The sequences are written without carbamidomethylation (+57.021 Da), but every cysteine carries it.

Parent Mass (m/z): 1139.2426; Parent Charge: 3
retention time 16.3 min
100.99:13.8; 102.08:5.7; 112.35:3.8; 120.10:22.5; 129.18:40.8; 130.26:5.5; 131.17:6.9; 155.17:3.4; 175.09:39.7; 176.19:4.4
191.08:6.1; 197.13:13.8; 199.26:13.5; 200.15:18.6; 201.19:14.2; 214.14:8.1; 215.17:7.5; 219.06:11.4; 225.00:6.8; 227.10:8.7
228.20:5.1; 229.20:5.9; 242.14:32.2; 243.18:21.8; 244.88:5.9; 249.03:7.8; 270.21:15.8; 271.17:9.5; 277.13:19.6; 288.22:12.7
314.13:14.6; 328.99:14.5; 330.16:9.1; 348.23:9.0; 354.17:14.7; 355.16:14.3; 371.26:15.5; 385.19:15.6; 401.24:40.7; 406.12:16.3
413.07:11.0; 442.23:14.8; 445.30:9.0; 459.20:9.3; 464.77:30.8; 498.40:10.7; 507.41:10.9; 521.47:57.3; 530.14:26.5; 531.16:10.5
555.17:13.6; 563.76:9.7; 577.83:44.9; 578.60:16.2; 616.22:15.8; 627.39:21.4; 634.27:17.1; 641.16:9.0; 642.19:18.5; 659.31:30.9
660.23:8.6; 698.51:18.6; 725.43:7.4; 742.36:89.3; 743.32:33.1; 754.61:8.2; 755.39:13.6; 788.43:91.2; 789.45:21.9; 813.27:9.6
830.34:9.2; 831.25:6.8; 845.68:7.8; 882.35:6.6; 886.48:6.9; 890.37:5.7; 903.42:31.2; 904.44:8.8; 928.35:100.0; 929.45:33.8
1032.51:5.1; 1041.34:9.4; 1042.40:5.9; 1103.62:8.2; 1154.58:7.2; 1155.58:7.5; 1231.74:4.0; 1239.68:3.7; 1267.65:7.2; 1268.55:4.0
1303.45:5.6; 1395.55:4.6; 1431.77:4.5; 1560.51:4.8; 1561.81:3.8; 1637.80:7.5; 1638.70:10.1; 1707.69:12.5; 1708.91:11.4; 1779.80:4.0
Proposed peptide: LRDLEDADLLIQLEAFEEAKAEDEEELLR, confident, 99%
Modified residues: none | Calculated monoisotopic mass: 3414.7042 Da | Error: +0.5 ppm | Share of listed intensity explained: 58% | Bonds covered: 23 of 28 | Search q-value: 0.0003 | Precursor neutral mass: 3414.706 Da
Fragment ions: {"b8 or b16^2": 928.35, "y6": 788.43, "b6": 742.36, "b9^2": 521.47, "b10^2": 577.83, "y3": 401.24, "y1": 175.09, "b6 iso1": 743.32, "a2": 242.14, "y7": 903.42, "y5": 659.31, "b8^2": 464.77, "immonium F": 120.10, "y6 iso1": 789.45, "b5": 627.39, "b12^2": 698.51, "b11^2": 634.27, "y10^2": 616.22, "b2": 270.21, "b3": 385.19, "b5^2": 314.13, "y2": 288.22, "y14": 1707.69, "b4": 498.40, "b7": 813.27, "y21^3": 830.34, "y7 iso1": 904.44, "y5 iso1": 660.23, "y9": 1103.62, "b14": 1637.80, "b6-17": 725.43, "b11": 1267.65, "b10": 1154.58, "y15^2": 890.37, "y8": 1032.51, "y12": 1431.77, "y10": 1231.74, "b11 iso1": 1268.55, "a11": 1239.68}

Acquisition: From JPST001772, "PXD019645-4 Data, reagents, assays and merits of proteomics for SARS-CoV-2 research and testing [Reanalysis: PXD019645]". Spectral libraries for DIA and PRM assays of viral proteins were also generated. The digestion used trypsin. Spectrometer: Orbitrap Fusion Lumos. Fragment m/z values are accurate only to about 0.5.